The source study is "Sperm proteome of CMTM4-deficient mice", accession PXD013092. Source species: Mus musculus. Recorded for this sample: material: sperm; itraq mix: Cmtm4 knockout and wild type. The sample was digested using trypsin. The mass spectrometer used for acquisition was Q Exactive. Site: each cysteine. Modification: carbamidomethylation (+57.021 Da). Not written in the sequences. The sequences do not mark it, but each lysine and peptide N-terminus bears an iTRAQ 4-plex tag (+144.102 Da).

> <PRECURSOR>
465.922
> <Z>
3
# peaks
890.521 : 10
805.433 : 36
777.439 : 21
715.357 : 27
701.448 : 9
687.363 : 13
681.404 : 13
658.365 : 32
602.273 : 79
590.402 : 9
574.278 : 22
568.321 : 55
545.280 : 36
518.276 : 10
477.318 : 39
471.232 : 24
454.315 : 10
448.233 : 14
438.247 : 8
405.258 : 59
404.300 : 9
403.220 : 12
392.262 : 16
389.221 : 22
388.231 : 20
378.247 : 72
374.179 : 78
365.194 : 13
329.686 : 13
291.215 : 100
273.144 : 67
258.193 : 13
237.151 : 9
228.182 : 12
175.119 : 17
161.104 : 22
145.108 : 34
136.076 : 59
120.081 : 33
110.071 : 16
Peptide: NDPMLLYNK, confident, 99%
Molecular formula: C57[13C]6H102N14[15N]2O17S; Calculated monoisotopic mass: 1394.7472 Da; Bonds covered: 7 of 8; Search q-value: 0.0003; From protein: Neprilysin (Mme, Q61391); Neutral mass: 1394.744 Da; Residues whose order the peaks leave open: N1-D2
Ions assigned:
  291.215 y1
  405.258 y2
  568.321 y3
  681.404 y4
  374.179 b2
  471.232 b3
  602.273 b4
  715.357 b5
  388.231 y2-NH3
  574.278 a4
  687.363 a5
  136.076 Imm-Y
  145.108 whole tag